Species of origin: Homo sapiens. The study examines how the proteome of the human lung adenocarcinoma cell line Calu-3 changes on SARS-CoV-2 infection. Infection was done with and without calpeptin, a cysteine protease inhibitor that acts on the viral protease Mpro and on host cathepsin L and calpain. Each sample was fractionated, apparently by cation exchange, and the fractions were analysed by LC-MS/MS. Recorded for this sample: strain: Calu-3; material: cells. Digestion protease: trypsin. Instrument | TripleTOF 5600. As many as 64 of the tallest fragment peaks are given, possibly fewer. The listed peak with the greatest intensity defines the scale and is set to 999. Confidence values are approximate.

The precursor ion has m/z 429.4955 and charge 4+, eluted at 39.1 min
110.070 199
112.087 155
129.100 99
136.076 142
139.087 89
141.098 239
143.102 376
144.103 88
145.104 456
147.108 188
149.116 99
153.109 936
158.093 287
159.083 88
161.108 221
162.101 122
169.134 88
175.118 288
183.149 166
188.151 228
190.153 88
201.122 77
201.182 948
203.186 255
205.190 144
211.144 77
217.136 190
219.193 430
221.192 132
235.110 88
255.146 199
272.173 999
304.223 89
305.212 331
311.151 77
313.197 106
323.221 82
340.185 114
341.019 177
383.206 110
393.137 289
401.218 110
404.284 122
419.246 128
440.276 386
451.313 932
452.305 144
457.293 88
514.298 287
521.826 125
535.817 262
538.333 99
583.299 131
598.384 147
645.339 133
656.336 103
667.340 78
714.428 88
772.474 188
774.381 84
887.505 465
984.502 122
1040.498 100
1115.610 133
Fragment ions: 175.118 = y1, 272.173 = y2, 401.218 = y3, 514.298 = y4, 645.339 = y5, 774.381 = y6, 984.502 = y8, 656.336 = y11++, 404.284 = b1, 535.817 = b7++, 158.093 = y1-NH3, 255.146 = y2-NH3, 383.206 = y3-H2O, 714.428 = b4-NH3, 340.185 = internal PLE, 112.087 = imm(R-NH3), 305.212 = cleaved tag
Best match: [iTRAQ8plex]-VNGRPLEMIEPR (confident)
Modified residues: an iTRAQ 8-plex tag on the N-terminus
Mass error: +1.5 ppm
Explained intensity: 27%
Bond coverage: 8 of 11
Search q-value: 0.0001
Species: Homo sapiens
Neutral mass: 1713.953 Da
Residues whose order the peaks leave open: N2-R4, P5-L6